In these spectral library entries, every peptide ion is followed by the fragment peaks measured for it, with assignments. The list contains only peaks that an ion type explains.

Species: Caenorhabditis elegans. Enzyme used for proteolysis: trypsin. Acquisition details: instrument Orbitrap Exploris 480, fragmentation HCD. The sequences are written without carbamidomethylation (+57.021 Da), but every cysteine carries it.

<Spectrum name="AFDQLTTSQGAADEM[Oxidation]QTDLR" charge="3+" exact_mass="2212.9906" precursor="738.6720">
<ms2>
  <ion mz="1222.534" intensity="2666" assignment="y11"/>
  <ion mz="1030.471" intensity="1654" assignment="y9-CH4SO"/>
  <ion mz="1023.440" intensity="5751" assignment="y8"/>
  <ion mz="908.410" intensity="2831" assignment="y7"/>
  <ion mz="779.368" intensity="1852" assignment="y6"/>
  <ion mz="666.786" intensity="1521" assignment="y12-H2O^2"/>
  <ion mz="632.333" intensity="3435" assignment="y5"/>
  <ion mz="504.274" intensity="2188" assignment="y4"/>
  <ion mz="462.196" intensity="2224" assignment="b4"/>
  <ion mz="403.227" intensity="2311" assignment="y3"/>
  <ion mz="334.139" intensity="1506" assignment="b3"/>
  <ion mz="288.201" intensity="6400" assignment="y2"/>
  <ion mz="263.103" intensity="2090" assignment="FD internal"/>
  <ion mz="244.091" intensity="2533" assignment="DQ internal"/>
  <ion mz="235.106" intensity="2141" assignment="FD-CO internal"/>
  <ion mz="219.112" intensity="3984" assignment="b2"/>
  <ion mz="191.117" intensity="6089" assignment="a2"/>
  <ion mz="175.118" intensity="2434" assignment="y1"/>
  <ion mz="120.080" intensity="9999" assignment="immonium F"/>
</ms2>
</Spectrum>
Conf.: almost certain

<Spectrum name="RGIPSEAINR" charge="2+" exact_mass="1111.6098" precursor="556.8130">
<ms2>
  <ion mz="956.511" intensity="1460" assignment="y9"/>
  <ion mz="938.494" intensity="1269" assignment="b9"/>
  <ion mz="824.464" intensity="1110" assignment="b8"/>
  <ion mz="786.405" intensity="2939" assignment="y7"/>
  <ion mz="711.370" intensity="1908" assignment="b7"/>
  <ion mz="640.336" intensity="1118" assignment="b6"/>
  <ion mz="548.298" intensity="9999" assignment="parent-NH3^2"/>
  <ion mz="547.807" intensity="907" assignment="parent-H2O^2"/>
  <ion mz="473.278" intensity="1278" assignment="y4"/>
  <ion mz="327.211" intensity="863" assignment="b3"/>
  <ion mz="272.134" intensity="900" assignment="y2-NH3"/>
  <ion mz="175.118" intensity="5148" assignment="y1"/>
  <ion mz="158.092" intensity="889" assignment="y1-NH3"/>
  <ion mz="157.107" intensity="1515" assignment="y1-H2O"/>
</ms2>
</Spectrum>
Conf.: almost certain